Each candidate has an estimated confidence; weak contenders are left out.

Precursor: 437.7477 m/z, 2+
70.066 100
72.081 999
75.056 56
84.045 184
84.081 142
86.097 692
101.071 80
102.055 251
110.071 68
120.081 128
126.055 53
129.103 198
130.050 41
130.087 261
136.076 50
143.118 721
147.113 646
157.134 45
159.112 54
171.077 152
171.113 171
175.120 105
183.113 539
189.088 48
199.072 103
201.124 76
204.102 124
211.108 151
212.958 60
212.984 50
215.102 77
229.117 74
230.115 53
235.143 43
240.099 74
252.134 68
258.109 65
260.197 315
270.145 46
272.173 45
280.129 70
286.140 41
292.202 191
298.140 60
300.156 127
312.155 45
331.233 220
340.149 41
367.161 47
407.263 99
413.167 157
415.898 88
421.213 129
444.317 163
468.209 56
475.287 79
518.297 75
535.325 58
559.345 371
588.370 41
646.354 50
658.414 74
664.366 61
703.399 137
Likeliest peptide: ESVDLALK
Certainty: very high
Modifications: none; Precursor error: +0.1 ppm; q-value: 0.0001; Source protein: 17S U2 SnRNP complex component HTATSF1 (HTATSF1, A0A3Q1ML81); Protein's organism: Bos taurus
Assigned peaks: 72.081 -> immonium V, 86.097 -> immonium L/I, 147.113 -> y1, 559.345 -> y5, 260.197 -> y2, 130.087 -> y1-NH3, 102.055 -> a1, 331.233 -> y3, 129.103 -> y1-H2O, 84.045 -> immonium E-H2O, 444.317 -> y4, 413.167 -> b4-H2O, 84.081 -> immonium K-NH3, 300.156 -> int(DLA), 199.072 -> b2-H2O, 215.102 -> int(VD), 201.124 -> int(DL-CO), 229.117 -> int(DL), 658.414 -> y6, 298.140 -> b3-H2O, 189.088 -> a2
Probable second peptide in the scan: GIDLTQVK/2 at m/z 437.26, with 171.113 -> b2, 286.140 -> b3, 475.287 -> y4, 588.370 -> y5, 703.399 -> y6

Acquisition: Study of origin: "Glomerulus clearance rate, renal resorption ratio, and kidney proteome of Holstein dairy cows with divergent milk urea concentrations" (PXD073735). Organism(s): Bos taurus. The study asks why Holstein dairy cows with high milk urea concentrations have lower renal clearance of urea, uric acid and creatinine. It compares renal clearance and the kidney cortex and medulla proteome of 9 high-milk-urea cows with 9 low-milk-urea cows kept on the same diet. The sample: strain: German Holstein; material: kidney cortex and medulla; medium: total mixed ration, 15% crude protein. Proteolysis: trypsin. Instrument used: Q Exactive HF.